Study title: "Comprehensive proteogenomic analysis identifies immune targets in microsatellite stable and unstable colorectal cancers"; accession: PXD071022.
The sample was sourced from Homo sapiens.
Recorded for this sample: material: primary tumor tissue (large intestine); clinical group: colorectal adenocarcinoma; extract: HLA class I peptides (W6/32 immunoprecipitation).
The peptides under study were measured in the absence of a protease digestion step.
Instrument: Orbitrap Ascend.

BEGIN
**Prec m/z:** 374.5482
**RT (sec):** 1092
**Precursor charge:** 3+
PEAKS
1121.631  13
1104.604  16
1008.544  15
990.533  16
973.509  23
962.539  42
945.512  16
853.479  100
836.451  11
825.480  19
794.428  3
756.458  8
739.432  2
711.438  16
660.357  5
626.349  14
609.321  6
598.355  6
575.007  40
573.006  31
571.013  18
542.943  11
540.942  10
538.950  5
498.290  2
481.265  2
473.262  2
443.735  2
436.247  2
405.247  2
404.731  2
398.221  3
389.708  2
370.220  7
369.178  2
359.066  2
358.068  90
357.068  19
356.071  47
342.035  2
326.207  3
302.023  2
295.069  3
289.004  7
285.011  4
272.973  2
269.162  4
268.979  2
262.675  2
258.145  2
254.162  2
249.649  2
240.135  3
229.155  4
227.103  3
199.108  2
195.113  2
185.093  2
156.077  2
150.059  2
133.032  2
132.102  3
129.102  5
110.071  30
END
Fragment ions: 132.102: y(1) +I | 269.162: y(2) +H | 498.290: b(4) | 249.649: b(4)^2 | 626.349: b(5) +Q | 739.432: b(6) +I | 370.220: b(6)^2 | 853.479: b(7) +N | 990.533: b(8) +H | 240.135: y(4)-17^2 | 481.265: b(4)-17 | 609.321: b(5)-17 | 836.451: b(7)-17 | 973.509: b(8)-17 | 598.355: a(5) | 711.438: a(6) | 825.480: a(7) | 962.539: a(8) | 1121.631: prec | 110.071: imm H
Best match: RRANQINHI - 99%
Modifications: none
Formula: C46H80N20O13
Intensity explained: 44%
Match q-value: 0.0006
Protein: Integrator complex subunit 6 (INTS6, Q9UL03)
Location: 876-884
Species: Homo sapiens
Observed mass: 1120.623 Da